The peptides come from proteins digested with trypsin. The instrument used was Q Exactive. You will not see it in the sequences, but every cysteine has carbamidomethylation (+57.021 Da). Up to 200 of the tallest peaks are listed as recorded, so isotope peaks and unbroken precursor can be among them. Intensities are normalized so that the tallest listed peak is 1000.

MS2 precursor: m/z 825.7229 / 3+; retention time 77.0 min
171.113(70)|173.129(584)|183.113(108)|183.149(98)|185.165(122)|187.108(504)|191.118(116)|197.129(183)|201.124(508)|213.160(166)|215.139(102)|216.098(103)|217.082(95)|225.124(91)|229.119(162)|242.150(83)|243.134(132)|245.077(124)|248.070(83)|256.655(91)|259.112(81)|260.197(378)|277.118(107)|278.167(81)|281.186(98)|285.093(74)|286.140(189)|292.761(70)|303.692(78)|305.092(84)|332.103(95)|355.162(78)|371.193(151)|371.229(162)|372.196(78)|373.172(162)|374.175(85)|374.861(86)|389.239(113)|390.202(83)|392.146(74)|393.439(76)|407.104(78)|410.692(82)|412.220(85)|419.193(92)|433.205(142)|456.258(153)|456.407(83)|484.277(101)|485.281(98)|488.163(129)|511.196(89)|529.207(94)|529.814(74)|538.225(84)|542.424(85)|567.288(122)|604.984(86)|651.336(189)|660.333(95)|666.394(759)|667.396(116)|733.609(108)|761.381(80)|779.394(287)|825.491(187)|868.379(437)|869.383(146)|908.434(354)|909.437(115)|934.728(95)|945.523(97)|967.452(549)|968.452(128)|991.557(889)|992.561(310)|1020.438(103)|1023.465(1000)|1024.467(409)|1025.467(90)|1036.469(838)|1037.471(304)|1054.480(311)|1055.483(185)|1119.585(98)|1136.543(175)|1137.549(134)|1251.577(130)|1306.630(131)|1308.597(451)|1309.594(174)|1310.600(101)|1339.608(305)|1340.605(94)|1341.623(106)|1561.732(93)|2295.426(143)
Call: TNTVHADEVSLGDIDEQDFEIK
ID confidence: 99%
Mods: none
Monoisotopic mass: 2474.1449 Da
Explained intensity: 47%
Cleavages seen: 13 of 21
Marked peaks:
mz,ion
260.197,y2
389.239,y3
651.336,y5
779.394,y6
390.202,y6²⁺
908.434,y7
1023.465,y8
1136.543,y9
1251.577,y10
1308.597,y11
216.098,b2
868.379,b8
967.452,b9
1054.480,b10
1339.608,b13
371.229,y3-H2O
761.381,y6-H2O
1036.469,b10-H2O
286.140,int LGD
373.172,int SLGD
392.146,int DFE
488.163,int DEQD
374.175,int SLGD 13C
869.383,b8 13C
909.437,y7 13C
968.452,b9 13C
1024.467,y8 13C
1025.467,y8 13C2
1037.471,b10-H2O 13C
1055.483,b10 13C
1137.549,y9 13C
1309.594,y11 13C
1310.600,y11 13C2
1340.605,b13 13C